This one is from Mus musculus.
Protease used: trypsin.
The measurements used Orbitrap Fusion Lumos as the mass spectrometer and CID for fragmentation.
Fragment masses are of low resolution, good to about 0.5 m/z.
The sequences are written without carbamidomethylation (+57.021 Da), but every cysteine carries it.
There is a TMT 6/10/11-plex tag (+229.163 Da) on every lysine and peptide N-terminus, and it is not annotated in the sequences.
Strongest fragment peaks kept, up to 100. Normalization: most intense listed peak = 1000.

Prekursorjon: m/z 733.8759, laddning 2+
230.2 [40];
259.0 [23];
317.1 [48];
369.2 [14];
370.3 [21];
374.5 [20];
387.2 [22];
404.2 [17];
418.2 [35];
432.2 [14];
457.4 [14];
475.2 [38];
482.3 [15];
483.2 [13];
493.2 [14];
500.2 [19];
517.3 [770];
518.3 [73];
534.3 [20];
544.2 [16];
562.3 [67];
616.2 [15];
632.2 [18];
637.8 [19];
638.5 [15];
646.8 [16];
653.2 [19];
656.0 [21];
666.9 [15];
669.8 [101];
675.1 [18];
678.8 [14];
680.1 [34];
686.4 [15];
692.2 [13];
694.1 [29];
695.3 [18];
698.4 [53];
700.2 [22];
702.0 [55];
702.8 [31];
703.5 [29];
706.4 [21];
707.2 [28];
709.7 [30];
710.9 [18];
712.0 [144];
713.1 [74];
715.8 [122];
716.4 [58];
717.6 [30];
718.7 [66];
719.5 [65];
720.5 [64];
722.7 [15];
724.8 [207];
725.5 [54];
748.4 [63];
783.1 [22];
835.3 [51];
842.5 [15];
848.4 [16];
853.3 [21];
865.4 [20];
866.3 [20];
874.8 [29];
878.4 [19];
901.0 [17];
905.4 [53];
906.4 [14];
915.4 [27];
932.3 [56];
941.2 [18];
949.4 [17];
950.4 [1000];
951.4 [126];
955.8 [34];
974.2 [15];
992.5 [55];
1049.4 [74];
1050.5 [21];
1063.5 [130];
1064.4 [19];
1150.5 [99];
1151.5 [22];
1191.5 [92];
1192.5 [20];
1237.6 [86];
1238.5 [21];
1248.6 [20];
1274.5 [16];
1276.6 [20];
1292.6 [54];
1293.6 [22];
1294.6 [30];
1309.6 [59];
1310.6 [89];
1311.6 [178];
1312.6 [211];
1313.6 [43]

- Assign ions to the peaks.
  y2-NH3: 259.0
b1: 317.1
y3-NH3: 387.2
b2: 418.2
b3: 475.2
y4: 517.3
y4 iso1: 518.3
b4: 562.3
p-H2O^2: 724.8
b5: 748.4
b6: 835.3
y7: 905.4
y7 iso1: 906.4
b7-H2O: 932.3
b7: 950.4
b7 iso1: 951.4
y8: 992.5
y9: 1049.4
y9 iso1: 1050.5
b8: 1063.5
b8 iso1: 1064.4
y10: 1150.5
y10 iso1: 1151.5
b9: 1191.5
b9 iso1: 1192.5
b10: 1292.6
b10 iso1: 1293.6

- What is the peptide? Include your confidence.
  STGSWSDLQTR
Confidence in the match: 99%

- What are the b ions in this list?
  b1, b2, b3, b4, b5, b6, b7, b8, b9 and b10.

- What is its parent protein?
  Complement factor B (Cfb, P04186), residues 75 to 85; number of other genes with the same peptide: 1.

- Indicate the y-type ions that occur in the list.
  y4, y7, y8, y9 and y10.